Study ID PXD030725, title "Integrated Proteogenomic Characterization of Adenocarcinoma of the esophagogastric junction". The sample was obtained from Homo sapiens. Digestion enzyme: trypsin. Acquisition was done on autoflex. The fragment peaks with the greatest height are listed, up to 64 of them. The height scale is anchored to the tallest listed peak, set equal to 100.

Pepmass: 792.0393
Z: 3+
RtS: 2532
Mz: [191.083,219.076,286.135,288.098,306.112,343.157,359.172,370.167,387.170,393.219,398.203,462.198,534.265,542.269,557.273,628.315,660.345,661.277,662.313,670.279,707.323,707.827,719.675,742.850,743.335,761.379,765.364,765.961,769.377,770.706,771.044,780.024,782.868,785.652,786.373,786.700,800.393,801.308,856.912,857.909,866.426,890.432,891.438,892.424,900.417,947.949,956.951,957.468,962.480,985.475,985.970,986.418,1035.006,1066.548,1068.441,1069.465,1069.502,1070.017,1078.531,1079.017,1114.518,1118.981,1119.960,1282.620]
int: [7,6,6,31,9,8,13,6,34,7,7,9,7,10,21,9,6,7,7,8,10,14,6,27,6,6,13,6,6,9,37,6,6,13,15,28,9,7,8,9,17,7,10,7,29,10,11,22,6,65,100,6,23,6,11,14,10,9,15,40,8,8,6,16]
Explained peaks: y5 at 557.273, y6 at 628.315, y7 at 765.364, y8 at 866.426, y10 at 1066.548, y12 at 1282.620, y13 2+ at 707.323, y14 2+ at 742.850, y16 2+ at 856.912, y17 2+ at 900.417, y18 2+ at 956.951, y19 2+ at 985.475, y20 2+ at 1035.006, y21 2+ at 1078.531, b2 at 219.076, b3 at 306.112, b5 at 462.198, b7 at 662.313, b9 at 890.432, y18-H2O 2+ at 947.949, y21-H2O 2+ at 1069.502, y21-NH3 2+ at 1070.017, b3-H2O at 288.098, b4-H2O at 387.170, b5-CH4SO at 398.203, a2 at 191.083, p-CH4SO 3+ at 770.706, p-NH3 3+ at 786.373, y13 2+ isotope at 707.827, y19 2+ isotope at 985.970
ID: M(+15.99)ASVGLSDIAMDTTVTHATSHGR
Match probability: 99%
Calculated monoisotopic mass: 2373.1053 Da
Mass error: -3.9 ppm
Cleavages seen: 14 of 22
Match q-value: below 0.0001
Observed mass: 2373.096 Da
Residues the ladder does not order: M1-A2, D8-I9, D12-T13, T14-V15, T19-R23